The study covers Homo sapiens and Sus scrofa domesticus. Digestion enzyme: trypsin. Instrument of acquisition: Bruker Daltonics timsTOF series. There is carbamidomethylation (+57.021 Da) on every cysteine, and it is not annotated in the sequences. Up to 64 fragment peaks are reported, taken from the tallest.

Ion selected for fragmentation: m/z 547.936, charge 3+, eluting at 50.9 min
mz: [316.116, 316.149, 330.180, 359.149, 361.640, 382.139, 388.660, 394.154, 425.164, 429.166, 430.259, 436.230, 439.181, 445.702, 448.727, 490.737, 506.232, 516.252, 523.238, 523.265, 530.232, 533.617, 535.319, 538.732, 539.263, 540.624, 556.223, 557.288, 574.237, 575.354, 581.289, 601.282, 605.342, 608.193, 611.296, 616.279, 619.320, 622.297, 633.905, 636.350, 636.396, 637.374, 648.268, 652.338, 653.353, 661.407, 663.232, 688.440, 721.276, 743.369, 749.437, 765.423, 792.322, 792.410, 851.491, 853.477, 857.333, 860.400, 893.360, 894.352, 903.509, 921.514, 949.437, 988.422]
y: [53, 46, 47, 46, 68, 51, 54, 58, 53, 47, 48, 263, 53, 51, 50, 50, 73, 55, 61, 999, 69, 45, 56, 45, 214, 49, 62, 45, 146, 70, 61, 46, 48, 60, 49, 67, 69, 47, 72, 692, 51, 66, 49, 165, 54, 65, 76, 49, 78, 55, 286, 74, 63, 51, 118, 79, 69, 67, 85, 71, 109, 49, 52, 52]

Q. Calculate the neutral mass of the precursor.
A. It comes to 1640.786 Da, via (m/z − 1.00728) × 3.

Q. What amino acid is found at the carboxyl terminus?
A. Arginine, written R.

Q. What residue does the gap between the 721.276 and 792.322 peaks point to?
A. Taking the difference yields 71.046, in agreement with alanine (A), residue mass 71.037.

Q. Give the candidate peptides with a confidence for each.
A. LSDEEM[+15.9949]ATILSFNR, probability 99%

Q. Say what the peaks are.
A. {"523.265": "y4", "636.350": "y5", "749.437": "y6", "436.230": "y3", "574.237": "b5", "903.509": "y8-H2O", "893.360": "b8", "721.276": "b6", "506.232": "y4-NH3", "619.320": "y5-NH3", "792.322": "b7", "556.223": "b5-H2O", "988.422": "b9-H2O", "921.514": "y8", "316.149": "b3"}

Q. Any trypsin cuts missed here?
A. No missed sites.

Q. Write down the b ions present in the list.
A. b3, b5, b6, b7 and b8.